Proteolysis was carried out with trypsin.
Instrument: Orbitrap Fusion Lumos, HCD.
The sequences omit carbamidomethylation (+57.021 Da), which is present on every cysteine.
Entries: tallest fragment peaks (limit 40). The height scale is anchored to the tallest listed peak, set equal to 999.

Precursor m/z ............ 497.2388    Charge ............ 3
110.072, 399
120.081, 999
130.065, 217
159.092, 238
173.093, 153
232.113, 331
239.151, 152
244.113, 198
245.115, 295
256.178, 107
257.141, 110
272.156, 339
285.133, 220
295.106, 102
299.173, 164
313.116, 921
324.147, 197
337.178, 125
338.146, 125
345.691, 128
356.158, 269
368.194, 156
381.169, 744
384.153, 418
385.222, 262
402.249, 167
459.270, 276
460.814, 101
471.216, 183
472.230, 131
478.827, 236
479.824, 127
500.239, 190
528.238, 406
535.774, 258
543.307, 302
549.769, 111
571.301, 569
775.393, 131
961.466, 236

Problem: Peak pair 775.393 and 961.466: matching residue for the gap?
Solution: Gap: 186.073 | Match: tryptophan (W) | Residue mass: 186.079

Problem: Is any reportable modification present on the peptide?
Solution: Negative.

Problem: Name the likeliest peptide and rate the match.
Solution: VREWFGWHFPE (0.99)

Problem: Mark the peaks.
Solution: 110.072 imm(H), 120.081 b_2-NH3^2, 159.092 imm(W), 239.151 b_2-NH3, 245.115 y_2, 256.178 b_2, 368.194 b_3-NH3, 381.169 GWH internal, 385.222 b_3, 471.216 WHF internal, 472.230 b_7-H2O^2, 528.238 FGWH internal, 543.307 a_4, 549.769 b_8^2, 571.301 b_4, 775.393 b_6, 961.466 b_7

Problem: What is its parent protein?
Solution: Probable nucleolar protein 5-1 (NOP5-1, O04658), residues 181 to 191 (other genes whose proteins hold it: 3).

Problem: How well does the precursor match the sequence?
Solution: Since the calculated m/z is 497.2386, the error works out to +0.5 ppm.

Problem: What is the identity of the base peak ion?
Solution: That's b_2-NH3^2 at m/z 120.081, in other words the first 2 residues (VR), charge 2+ after loss of ammonia.

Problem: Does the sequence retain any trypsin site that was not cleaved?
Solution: 1, C-terminal to R2.